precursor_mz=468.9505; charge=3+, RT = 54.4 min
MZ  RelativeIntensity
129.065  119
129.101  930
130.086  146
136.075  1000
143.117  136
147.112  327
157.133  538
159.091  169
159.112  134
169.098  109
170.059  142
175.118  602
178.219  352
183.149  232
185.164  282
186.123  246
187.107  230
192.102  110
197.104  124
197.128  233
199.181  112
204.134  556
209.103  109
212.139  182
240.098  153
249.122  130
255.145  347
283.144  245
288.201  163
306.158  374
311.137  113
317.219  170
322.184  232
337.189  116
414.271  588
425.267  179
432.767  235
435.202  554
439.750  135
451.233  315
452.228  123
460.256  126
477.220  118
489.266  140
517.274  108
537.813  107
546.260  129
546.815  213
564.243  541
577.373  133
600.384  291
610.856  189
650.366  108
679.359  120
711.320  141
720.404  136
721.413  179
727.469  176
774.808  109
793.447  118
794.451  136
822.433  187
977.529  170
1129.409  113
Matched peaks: 147.112 [y1 +K]; 204.134 [y2 +G]; 317.219 [y3 +L]; 159.112 [y3++]; 414.271 [y4 +P]; 727.469 [y7 +SLI]; 432.767 [y8++ +H]; 546.815 [y10++ +PM]; 610.856 [y11++ +K]; 439.750 [b8++]; 129.101 [y1-H2O]; 130.086 [y1-NH3]; 186.123 [y2-H2O]; 187.107 [y2-NH3]; 537.813 [y10-H2O++]; 197.128 [b4-NH3++]; 157.133 [a2]; 679.359 [internal-PMHSLI]
Leading candidate: ALKPMHSLIPLGK, 99%
Modified residues: none
Elemental formula: C65H113N17O15S
Calculated mass: 1403.8323 Da
Explained intensity: 35%
Backbone bonds with an ion: 9 of 12
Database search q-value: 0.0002

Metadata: The sample was taken from Homo sapiens. Digestion enzyme: trypsin. Instrument of acquisition: Orbitrap Fusion Lumos.